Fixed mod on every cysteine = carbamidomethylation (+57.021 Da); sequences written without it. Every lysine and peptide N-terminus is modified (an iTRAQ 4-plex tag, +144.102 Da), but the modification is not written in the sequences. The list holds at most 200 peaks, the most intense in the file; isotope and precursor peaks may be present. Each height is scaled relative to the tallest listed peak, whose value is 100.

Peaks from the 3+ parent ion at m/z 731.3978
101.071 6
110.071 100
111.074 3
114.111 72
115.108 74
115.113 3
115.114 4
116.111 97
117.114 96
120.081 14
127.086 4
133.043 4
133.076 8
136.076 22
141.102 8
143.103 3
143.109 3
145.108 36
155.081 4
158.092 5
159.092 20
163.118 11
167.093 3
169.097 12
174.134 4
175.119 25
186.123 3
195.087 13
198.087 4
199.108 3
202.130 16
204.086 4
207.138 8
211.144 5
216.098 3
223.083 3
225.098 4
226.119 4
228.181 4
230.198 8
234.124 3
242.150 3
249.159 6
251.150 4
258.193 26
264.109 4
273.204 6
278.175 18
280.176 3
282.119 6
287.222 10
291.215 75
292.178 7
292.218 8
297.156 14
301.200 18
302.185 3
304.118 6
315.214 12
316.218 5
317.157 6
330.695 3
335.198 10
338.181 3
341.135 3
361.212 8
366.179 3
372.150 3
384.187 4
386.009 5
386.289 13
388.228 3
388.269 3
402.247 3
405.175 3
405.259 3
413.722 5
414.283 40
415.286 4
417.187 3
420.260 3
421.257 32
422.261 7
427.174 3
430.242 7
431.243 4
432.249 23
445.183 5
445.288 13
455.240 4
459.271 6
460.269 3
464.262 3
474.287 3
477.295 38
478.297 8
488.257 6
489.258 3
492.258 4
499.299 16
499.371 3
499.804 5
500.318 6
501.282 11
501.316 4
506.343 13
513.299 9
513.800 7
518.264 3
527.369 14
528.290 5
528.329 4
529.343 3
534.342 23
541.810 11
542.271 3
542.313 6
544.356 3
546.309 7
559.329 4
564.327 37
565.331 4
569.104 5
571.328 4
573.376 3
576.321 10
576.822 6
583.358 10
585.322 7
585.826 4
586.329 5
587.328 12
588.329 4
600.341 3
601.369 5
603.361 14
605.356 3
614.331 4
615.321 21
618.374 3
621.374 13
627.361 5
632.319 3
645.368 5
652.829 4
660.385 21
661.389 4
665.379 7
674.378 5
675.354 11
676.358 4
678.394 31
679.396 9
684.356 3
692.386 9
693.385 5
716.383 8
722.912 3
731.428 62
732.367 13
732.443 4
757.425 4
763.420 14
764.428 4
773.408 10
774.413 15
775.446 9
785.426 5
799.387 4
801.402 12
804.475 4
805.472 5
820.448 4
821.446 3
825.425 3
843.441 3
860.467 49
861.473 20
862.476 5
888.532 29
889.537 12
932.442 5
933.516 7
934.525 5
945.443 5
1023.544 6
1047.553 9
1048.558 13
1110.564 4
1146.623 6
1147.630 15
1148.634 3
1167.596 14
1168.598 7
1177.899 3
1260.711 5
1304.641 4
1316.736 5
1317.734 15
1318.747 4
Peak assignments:
m/z 291.215: y1
m/z 477.295: y2
m/z 564.327: y3
m/z 692.386: y4
m/z 763.420: y5
m/z 1023.544: y7
m/z 1110.564: y8
m/z 1167.596: y9
m/z 1304.641: y10
m/z 652.829: y10^2
m/z 258.193: b1
m/z 421.257: b2
m/z 534.342: b3
m/z 621.374: b4
m/z 678.394: b5
m/z 775.446: b6
m/z 888.532: b7
m/z 513.299: b8^2
m/z 541.810: b9^2
m/z 585.322: b10^2
m/z 273.204: y1-H2O
m/z 674.378: y4-H2O
m/z 675.354: y4-NH3
m/z 338.181: y4-NH3^2
m/z 843.441: y6-NH3
m/z 603.361: b4-H2O
m/z 660.385: b5-H2O
m/z 576.321: b10-H2O^2
m/z 230.198: a1
m/z 506.343: a3
m/z 127.086: int GP-CO
m/z 141.102: int PA-CO
m/z 155.081: int GP
m/z 167.093: int HG-CO
m/z 169.097: int PA
m/z 195.087: int HG
m/z 198.087: int QS-H2O
m/z 211.144: int PL
m/z 216.098: int QS
m/z 251.150: int LH
m/z 264.109: int HGS-H2O
m/z 282.119: int HGS
m/z 297.156: int PAQ
m/z 384.187: int PAQS
m/z 405.175: int GSYP
m/z 445.183: int HGSY
m/z 492.258: int PLHGS
m/z 101.071: imm. Q
m/z 110.071: imm. H
m/z 136.076: imm. Y
m/z 159.092: imm. W
m/z 145.108: intact tag
m/z 114.111: tag reporter
m/z 115.108: tag reporter
m/z 115.113: tag reporter
m/z 115.114: tag reporter
m/z 116.111: tag reporter
m/z 117.114: tag reporter
m/z 111.074: imm. H 13C
m/z 292.218: y1 13C
m/z 422.261: b2 13C
m/z 478.297: y2 13C
m/z 513.800: b8^2 13C
m/z 542.313: b9^2 13C
m/z 565.331: y3 13C
m/z 576.822: b10-H2O^2 13C
m/z 585.826: b10^2 13C
m/z 586.329: b10^2 13C2
m/z 661.389: b5-H2O 13C
m/z 676.358: y4-NH3 13C
m/z 679.396: b5 13C
m/z 693.385: y4 13C
m/z 764.428: y5 13C
m/z 889.537: b7 13C
m/z 1168.598: y9 13C
Best hit: LYLSGPLHGSYPAQSWK [almost certain, 99%]
Modifications: only the fixed ones
Theoretical neutral mass: 2191.1670 Da
Error: +2.1 ppm
Matched intensity: 56%
Bond coverage: 15 of 16
Protein: Sphingomyelin phosphodiesterase 5 (Smpd5, D6MZJ6)
Residues: 419-435
Protein's organism: Mus musculus
Observed mass: 2191.172 Da
Order taken from the database: Y11-P12

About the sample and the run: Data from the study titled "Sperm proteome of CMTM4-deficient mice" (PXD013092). Species sampled: Mus musculus. Protease: trypsin. Spectrometer: Q Exactive.